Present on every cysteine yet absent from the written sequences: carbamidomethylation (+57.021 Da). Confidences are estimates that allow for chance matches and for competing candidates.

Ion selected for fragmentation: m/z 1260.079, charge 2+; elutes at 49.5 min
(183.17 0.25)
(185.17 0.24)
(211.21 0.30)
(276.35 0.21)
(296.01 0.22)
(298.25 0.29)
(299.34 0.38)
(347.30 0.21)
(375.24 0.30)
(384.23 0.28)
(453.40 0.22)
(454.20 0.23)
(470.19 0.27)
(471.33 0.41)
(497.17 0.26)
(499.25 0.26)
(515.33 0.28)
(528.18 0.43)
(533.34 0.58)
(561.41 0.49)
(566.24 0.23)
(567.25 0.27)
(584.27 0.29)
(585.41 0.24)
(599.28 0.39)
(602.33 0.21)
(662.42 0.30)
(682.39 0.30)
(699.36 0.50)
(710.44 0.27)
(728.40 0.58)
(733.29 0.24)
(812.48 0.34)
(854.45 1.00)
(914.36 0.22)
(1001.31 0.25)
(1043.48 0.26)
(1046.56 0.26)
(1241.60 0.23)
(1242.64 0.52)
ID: IANSESPIPGGGDDYTQQQGEVEK, 0.90
Modified residues: none; Elemental formula: C105H163N29O43; Share of listed intensity explained: 39%; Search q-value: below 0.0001; Measured neutral mass: 2518.143 Da; Residues the ladder does not order: I1-A2, S4-E5, P9-Y15, T16-Q19, G20-E21, E23-K24
What each peak is:
854.45 → y_16++
699.36 → b_7
561.41 → y_5
299.34 → b_3
812.48 → b_8
375.24 → y_3
682.39 → b_7-NH3
584.27 → b_6-H2O
515.33 → b_5
1046.56 → y_9
497.17 → b_5-H2O
185.17 → b_2
602.33 → b_6
276.35 → y_2

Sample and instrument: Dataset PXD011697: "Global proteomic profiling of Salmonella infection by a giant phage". The sample was sourced from Salmonella phage SPN3US. Sample conditions: material: cells; medium: M9CA medium with glucose. For digestion, trypsin was used. The instrument was Orbitrap Fusion Lumos. Expect fragment mass errors of up to 0.5 m/z.